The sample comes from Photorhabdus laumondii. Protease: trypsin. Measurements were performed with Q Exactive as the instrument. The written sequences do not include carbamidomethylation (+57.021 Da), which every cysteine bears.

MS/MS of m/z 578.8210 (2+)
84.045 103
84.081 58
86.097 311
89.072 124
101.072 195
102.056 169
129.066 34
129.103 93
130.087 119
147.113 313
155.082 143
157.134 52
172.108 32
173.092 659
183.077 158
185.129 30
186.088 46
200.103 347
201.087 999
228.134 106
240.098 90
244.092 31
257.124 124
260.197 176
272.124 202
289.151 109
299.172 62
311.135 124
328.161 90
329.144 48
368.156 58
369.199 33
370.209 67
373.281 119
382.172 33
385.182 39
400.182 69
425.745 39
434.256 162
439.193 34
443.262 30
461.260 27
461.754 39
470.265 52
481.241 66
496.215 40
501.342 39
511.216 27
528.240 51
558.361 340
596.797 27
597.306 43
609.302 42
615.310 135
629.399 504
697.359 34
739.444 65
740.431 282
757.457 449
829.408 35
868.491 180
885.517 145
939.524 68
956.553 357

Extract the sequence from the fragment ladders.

The precursor appears at m/z 578.8210 with charge 2+; its neutral mass is 1155.627 Da.

y ladder as read from the C-terminus, with water plus a proton (19.018) as the base:
y1 147.113: +128.095 = K
y2 260.197: +113.084 = L/I
y3 373.281: +113.084 = L/I
y4 501.342: +128.061 = Q
y5 558.361: +57.019 = G
y6 629.399: +71.038 = A
y7 757.457: +128.058 = Q
y8 885.517: +128.060 = Q
y9 956.553: +71.036 = A
From the final y ion to the whole peptide (MH+): 200.08 = maybe A + E; order not shown

b series, N-terminal end first, starting from the mass of a proton (1.007):
b2 201.087: +200.080 = maybe A + E; order not shown
b3 272.124: +71.037 = A
b4 400.182: +128.058 = Q
b5 528.240: +128.058 = Q

From these steps alone: [200.080 Da]AQQAGQLLK. Leu and Ile weigh the same, so both are written L.

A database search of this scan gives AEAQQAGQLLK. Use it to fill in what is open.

200.080: AE, 200.080 by calculation
Peptide mass: 1155.625 Da (calculated).

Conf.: 0.99
Fragment assignments:
  84.045 immonium E-H2O
  84.081 immonium K-NH3
  86.097 immonium L/I
  101.072 immonium Q
  102.056 immonium E
  129.066 AG internal
  129.103 y(1)-H2O
  130.087 y(1)-NH3
  147.113 y(1)
  172.108 AQ-CO internal
  173.092 a(2)
  183.077 b(2)-H2O
  186.088 GQ internal
  200.103 AQ internal
  201.087 b(2)
  257.124 QQ internal
  260.197 y(2)
  272.124 b(3)
  299.172 GQL internal
  311.135 EAQ-H2O internal
  328.161 AQQ internal
  329.144 EAQ internal
  370.209 AGQL internal
  373.281 y(3)
  382.172 b(4)-H2O
  385.182 QQAG internal
  400.182 b(4)
  443.262 y(8)²⁺
  470.265 y(9)-NH3²⁺
  501.342 y(4)
  511.216 b(5)-NH3
  528.240 b(5)
  558.361 y(5)
  629.399 y(6)
  740.431 y(7)-NH3
  757.457 y(7)
  868.491 y(8)-NH3
  885.517 y(8)
  939.524 y(9)-NH3
  956.553 y(9)